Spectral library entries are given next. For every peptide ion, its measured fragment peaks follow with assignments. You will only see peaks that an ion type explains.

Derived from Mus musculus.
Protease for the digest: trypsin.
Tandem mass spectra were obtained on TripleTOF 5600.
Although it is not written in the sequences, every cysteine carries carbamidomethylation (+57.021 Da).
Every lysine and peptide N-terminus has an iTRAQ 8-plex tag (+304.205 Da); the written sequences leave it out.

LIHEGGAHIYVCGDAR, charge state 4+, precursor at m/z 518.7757
110.07  100 imm(H), 112.09  8 imm(R-NH3), 136.07  29 imm(Y), 158.09  16 y1-NH3, 175.12  24 y1,
229.12  7 y2-NH3, 246.15  38 y2, 333.08  10 internal CGD, 390.30  7 a1, 418.29  49 b1,
531.38  24 b2, 677.30  16 y6, 840.38  9 y7, 911.51  12 b6, 953.45  7 y8,
982.57  8 b7
Confidence: 90%

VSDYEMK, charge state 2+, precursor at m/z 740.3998
136.08  2 imm(Y), 305.21  8 tag ion, 376.29  4 a1, 404.28  23 b1, 451.33  4 y1,
491.31  4 b2, 582.36  5 y2, 588.33  3 b3-H2O, 606.33  12 b3, 693.38  2 y3-H2O,
711.40  2 y3, 870.44  2 a5, 874.47  9 y4, 898.45  7 b5, 989.49  3 y5,
1029.47  8 b6, 1076.52  10 y6, 1479.80  100 prec
Confidence: 99%